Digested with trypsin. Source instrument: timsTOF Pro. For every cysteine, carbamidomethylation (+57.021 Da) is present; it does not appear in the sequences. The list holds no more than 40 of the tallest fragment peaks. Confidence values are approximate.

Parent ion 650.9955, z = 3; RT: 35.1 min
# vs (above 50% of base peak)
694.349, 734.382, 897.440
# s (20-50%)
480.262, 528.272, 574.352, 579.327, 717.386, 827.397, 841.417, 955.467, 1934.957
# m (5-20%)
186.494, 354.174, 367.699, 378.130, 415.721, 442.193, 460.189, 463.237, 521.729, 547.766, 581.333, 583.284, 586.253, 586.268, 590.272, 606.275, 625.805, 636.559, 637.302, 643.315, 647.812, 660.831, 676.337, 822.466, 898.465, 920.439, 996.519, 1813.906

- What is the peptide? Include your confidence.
  #1 HTIQVDFNVYCADLKK (high, 99%)

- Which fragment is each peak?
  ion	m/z
y6^2	367.70
b4-NH3	463.24
b4	480.26
y5	574.35
b5	579.33
b6-H2O	676.34
b6	694.35
y6	734.38
b7	841.42
y7	897.44
y15-H2O^2	898.47
b8	955.47
y8	996.52
y15	1813.91

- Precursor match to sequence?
  From the calculated m/z, 650.9963, an error of -1.2 ppm follows.

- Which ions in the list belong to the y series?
  y5, y6, y7, y8 and y15.